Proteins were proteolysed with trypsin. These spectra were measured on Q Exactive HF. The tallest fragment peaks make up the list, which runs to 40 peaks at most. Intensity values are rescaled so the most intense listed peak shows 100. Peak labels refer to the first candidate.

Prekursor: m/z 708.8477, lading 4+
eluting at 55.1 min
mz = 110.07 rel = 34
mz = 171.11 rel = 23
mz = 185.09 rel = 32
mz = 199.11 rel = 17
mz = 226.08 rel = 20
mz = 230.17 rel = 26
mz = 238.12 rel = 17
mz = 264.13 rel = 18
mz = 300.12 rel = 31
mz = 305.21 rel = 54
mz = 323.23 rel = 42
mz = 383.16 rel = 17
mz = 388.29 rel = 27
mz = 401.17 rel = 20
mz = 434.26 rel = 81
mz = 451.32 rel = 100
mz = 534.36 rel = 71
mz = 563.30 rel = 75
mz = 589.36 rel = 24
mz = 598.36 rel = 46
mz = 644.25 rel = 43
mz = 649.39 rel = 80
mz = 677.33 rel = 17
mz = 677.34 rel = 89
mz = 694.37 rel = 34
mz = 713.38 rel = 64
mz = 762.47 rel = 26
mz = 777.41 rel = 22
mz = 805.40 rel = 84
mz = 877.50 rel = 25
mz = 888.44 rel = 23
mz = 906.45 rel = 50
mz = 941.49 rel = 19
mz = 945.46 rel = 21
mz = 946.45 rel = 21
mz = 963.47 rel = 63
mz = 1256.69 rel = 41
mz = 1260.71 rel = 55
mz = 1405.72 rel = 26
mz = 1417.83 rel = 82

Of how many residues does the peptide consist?
It has 20 residues.

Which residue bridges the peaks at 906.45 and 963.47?
A residue mass of 57.02, that of glycine (G), matches the observed gap of 57.02.

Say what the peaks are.
451.32: y_1 +K[TMTpro], 598.36: y_2 +M[Oxidation], 713.38: y_3 +D, 941.49: y_5 +DL, 434.26: b_1 +[TMTpro]-E, 563.30: b_2 +E, 677.34: b_3 +N, 805.40: b_4 +Q, 906.45: b_5 +T, 963.47: b_6 +G, 534.36: y_2-CH4SO, 649.39: y_3-CH4SO, 762.47: y_4-CH4SO, 877.50: y_5-CH4SO, 1405.72: y_10-CH4SO, 888.44: b_5-H2O, 945.46: b_6-H2O, 946.45: b_6-NH3, 777.41: a_4, 171.11: int(PT-CO), 185.09: int(PS), 199.11: int(PT), 300.12: int(PSD), 401.17: int(TPSD), 644.25: int(PSDTQD), 305.21: whole tag

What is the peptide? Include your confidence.
  [TMTpro]-EENQTGPTTTPSDTQDLDM[Oxidation]K[TMTpro], probability 99%

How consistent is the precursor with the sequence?
Calculated m/z 708.8480 implies an error of -0.4 ppm.

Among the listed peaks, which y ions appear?
y1, y2, y3 and y5.

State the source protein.
Paralemmin-1 (Palm, Q920Q0), residues 354 to 373.